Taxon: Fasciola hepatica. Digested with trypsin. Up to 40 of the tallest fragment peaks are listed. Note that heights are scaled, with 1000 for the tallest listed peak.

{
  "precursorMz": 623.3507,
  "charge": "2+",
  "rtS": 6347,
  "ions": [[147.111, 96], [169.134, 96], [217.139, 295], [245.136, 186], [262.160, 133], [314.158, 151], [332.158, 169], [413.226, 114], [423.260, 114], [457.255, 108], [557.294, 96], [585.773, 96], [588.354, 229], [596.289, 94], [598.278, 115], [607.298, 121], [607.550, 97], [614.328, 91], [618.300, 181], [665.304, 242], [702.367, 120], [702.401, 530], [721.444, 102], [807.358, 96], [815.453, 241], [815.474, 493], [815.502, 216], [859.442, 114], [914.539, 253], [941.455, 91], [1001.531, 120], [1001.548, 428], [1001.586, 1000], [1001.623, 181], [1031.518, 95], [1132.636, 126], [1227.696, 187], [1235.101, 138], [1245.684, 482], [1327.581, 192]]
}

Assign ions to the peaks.
217.139	a2
245.136	b2
314.158	b3-H2O
332.158	b3
413.226	b4-H2O
588.354	y5
702.401	y6
815.474	y7
914.539	y8
1001.586	y9
1132.636	y10

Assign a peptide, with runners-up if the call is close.
LMSVLNNLVSR (prob. 0.99)